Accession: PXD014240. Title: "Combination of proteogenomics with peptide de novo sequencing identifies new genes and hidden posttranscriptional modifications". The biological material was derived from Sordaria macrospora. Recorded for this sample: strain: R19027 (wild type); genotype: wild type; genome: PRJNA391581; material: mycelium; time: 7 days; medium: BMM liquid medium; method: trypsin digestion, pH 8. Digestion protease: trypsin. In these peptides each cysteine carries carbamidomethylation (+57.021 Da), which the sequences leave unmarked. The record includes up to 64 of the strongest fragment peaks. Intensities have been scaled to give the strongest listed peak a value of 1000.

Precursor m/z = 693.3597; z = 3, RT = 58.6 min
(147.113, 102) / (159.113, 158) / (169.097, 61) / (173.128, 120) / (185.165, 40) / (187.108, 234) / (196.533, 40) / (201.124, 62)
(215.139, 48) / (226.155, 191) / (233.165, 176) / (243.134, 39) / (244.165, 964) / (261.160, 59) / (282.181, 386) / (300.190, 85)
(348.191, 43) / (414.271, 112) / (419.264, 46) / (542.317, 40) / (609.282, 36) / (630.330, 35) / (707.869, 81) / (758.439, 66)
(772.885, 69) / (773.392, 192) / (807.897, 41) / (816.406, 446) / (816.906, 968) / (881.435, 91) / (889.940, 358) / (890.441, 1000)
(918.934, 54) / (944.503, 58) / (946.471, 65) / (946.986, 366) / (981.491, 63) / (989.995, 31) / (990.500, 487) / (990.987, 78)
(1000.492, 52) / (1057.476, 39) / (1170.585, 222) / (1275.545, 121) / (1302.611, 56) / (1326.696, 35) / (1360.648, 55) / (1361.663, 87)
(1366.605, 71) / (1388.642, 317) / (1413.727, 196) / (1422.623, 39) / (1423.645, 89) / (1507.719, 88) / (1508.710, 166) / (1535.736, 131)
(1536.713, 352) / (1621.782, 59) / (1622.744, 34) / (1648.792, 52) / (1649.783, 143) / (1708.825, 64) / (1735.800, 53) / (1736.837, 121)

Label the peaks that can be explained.
mz,ion
147.113,y1
159.113,a2
169.097,b2-H2O
173.128,SL-CO internal
187.108,b2
201.124,SL internal
226.155,y2-H2O
233.165,LF-CO internal
244.165,y2
261.160,LF internal
282.181,b3-H2O
300.190,b3
348.191,SLF internal
414.271,y4
758.439,y8
772.885,y15++
807.897,y16-NH3++
816.406,y16++
881.435,y17-NH3++
889.940,y17++
944.503,y10
946.471,y18++
981.491,y19-NH3++
989.995,y19++
1170.585,y12
1302.611,b12-H2O
1326.696,y13
1413.727,y14

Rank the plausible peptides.
1. VSLFSMSRPEGESSGIGLPK (0.99)

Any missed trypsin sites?
Zero.

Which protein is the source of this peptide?
DNA topoisomerase 2 (SMACR_01010, A0A8S8ZW60), residues 1701 to 1720.

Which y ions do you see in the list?
y1, y2, y4, y8, y10, y12, y13, y14, y15, y16, y17, y18 and y19.

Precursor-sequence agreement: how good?
The m/z should be 693.3577 in theory, so the error is +2.8 ppm.